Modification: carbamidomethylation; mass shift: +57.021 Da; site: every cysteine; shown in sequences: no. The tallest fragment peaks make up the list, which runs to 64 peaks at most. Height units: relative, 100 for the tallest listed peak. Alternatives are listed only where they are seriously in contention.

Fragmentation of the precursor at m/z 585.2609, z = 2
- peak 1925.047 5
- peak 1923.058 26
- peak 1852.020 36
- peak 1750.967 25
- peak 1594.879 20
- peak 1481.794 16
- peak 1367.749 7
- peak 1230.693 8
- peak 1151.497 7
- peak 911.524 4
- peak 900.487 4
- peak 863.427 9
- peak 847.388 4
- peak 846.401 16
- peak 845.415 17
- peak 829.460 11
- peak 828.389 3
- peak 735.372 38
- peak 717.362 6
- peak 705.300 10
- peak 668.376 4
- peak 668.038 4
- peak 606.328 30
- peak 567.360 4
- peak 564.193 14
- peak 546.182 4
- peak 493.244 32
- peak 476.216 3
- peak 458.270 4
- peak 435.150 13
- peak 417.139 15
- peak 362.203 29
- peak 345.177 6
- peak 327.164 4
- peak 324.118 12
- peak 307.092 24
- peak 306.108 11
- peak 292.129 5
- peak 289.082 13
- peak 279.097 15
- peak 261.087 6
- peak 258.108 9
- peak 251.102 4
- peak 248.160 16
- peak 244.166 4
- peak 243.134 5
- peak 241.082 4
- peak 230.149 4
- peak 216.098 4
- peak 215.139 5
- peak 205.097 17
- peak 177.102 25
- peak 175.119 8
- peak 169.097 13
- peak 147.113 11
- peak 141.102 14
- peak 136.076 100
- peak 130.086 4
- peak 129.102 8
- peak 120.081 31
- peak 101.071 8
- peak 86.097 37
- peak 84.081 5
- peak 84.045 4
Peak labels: y1 +K = 147.113; y2 +T = 248.160; y3 +N = 362.203; y4 +M = 493.244; y5 +L = 606.328; y6 +E = 735.372; y7 +Q = 863.427; b2 +[+27.9949]-DY = 307.092; b3 +Q = 435.150; b4 +E = 564.193; y1-H2O = 129.102; y1-NH3 = 130.086; y2-H2O = 230.149; y3-NH3 = 345.177; y4-NH3 = 476.216; y6-H2O = 717.362; y7-H2O = 845.415; y7-NH3 = 846.401; b2-H2O = 289.082; b3-H2O = 417.139; b4-H2O = 546.182; a2 = 279.097; int(EL-CO) = 215.139; int(NT) = 216.098; int(EL) = 243.134; int(QE) = 258.108; int(YQ) = 292.129; imm. E-H2O = 84.045; imm. K-NH3 = 84.081; imm. L/I = 86.097; imm. Q = 101.071; imm. Y = 136.076
Match: [+27.9949]-DYQELMNTK
Probability: 85%
Also possible: none
Modified residues: formylation on the N-terminus; Molecular formula: C49H76N12O19S; Error: +0.2 ppm; Matched intensity: 59%; Bond coverage: 7 of 8; Source protein: Keratin, type II cytoskeletal 1 (KRT1, P04264); Taxon: Homo sapiens; Observed mass: 1168.507 Da

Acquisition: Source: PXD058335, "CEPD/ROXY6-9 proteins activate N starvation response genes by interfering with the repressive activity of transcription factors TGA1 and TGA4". Organism(s): Arabidopsis thaliana. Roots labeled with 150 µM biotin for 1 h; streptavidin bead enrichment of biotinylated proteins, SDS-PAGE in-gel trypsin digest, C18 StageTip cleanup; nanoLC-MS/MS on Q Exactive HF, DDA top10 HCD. Experimental condition: strain: Col-0; material: root; treatment: biotin 150 µM, 1 h; extract: streptavidin pull-down of biotinylated proteins. Protease: trypsin. The mass spectrometer was Q Exactive HF. Peaks come from MaxQuant's processed lists, in which most multiply charged fragments are given as 1+.